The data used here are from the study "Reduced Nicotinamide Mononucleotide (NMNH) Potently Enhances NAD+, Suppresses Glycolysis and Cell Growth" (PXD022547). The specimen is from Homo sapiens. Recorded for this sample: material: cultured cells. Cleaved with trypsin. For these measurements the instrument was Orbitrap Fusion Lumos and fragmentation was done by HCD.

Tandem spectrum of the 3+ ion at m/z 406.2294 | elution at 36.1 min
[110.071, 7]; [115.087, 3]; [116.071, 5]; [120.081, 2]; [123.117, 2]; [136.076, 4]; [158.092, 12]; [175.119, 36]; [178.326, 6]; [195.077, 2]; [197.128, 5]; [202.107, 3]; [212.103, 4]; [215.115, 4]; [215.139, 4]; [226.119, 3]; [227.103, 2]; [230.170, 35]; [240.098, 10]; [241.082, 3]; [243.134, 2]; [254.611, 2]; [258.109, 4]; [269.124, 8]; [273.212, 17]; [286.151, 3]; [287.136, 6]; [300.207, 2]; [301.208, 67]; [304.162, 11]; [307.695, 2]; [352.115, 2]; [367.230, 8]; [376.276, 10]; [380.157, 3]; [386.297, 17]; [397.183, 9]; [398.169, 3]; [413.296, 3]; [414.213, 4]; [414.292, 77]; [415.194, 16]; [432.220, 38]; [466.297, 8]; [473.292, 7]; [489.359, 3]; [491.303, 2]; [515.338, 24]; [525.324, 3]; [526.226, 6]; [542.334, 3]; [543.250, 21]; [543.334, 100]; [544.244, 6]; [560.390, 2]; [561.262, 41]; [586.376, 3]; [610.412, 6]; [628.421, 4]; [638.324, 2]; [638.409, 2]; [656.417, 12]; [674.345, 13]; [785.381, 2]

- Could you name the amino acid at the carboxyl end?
  Arginine, written R.

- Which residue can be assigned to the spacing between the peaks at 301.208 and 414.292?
  A difference of 113.084 is observed; it matches leucine or isoleucine (L/I), residue mass 113.084.

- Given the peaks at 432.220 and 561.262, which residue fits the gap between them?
  A gap of 129.042 fits glutamate (E), residue mass 129.043.

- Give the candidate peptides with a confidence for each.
  (tmt)-ALELEQER
Conf.: 0.99
Alternatives: none

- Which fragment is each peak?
  158.092 is y1-NH3 | 175.119 is y1 | 215.139 is internal LE-CO | 230.170 is cleaved tag | 240.098 is internal EQ-H2O | 243.134 is internal LE | 258.109 is internal EQ | 273.212 is a1 | 286.151 is y2-H2O | 287.136 is y2-NH3 | 301.208 is b1 | 304.162 is y2 | 386.297 is a2 | 414.213 is y3-H2O | 414.292 is b2 | 415.194 is y3-NH3 | 432.220 is y3 | 515.338 is a3 | 525.324 is b3-H2O | 543.250 is y4-H2O | 543.334 is b3 | 561.262 is y4 | 628.421 is a4 | 638.409 is b4-H2O | 656.417 is b4 | 674.345 is y5 | 785.381 is y6-H2O